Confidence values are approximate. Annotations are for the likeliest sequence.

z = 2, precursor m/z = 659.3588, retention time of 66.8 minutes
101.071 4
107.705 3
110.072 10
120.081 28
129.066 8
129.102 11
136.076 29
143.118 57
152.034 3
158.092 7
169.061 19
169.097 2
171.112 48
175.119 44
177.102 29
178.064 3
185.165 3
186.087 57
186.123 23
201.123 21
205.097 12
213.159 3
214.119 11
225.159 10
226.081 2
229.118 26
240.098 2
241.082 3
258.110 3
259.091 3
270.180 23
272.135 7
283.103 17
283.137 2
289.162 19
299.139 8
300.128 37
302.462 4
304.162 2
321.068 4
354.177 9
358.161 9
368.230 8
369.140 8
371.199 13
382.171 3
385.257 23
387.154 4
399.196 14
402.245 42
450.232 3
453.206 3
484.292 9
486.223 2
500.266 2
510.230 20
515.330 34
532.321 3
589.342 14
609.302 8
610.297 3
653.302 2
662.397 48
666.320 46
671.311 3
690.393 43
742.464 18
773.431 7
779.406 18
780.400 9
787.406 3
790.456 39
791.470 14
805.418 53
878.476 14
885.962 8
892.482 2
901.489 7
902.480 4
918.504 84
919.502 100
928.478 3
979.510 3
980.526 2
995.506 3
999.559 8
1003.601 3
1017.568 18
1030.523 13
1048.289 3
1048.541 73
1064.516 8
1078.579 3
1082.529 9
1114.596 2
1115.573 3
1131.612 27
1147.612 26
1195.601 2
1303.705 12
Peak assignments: {"y1+": 175.12, "y2+": 289.16, "y3+": 402.25, "y4+": 515.33, "y5+": 662.40, "y6+": 790.46, "y7+": 919.50, "y8+": 1048.54, "y9+": 1147.61, "b2+": 171.11, "b3+": 270.18, "y1-NH3+": 158.09, "y2-NH3+": 272.14, "y6-NH3+": 773.43, "y7-H2O+": 901.49, "y7-NH3+": 902.48, "y8-H2O+": 1030.52, "a2+": 143.12, "int. VEE": 358.16, "int. EEQ-H2O": 369.14, "int. EEQ": 387.15, "int. VEEQ": 486.22, "imm. Q": 101.07, "imm. F": 120.08}
Proposed peptide: GIVEEQFILNR
Estimated confidence: very strong, 99%
Alternatives: none found
Elemental formula: C59H96N16O18
Precursor error: -4.4 ppm
Explained intensity: 41%
Likely also present: GFVETHPQVSILGVGYDR, charge 3, m/z 658.68; its peaks: b2+ 205.10, y3+ 453.21, y4+ 510.23, y5+ 609.30, y6+ 666.32, b6+ 671.31, y7+ 779.41, y8+ 892.48, b10+ 1082.53, b11+ 1195.60, y12+ 1303.71

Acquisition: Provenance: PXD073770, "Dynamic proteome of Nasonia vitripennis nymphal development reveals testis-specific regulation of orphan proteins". Organism of origin: Nasonia vitripennis. The peptides come from proteins digested with trypsin. Measured on Q Exactive HF.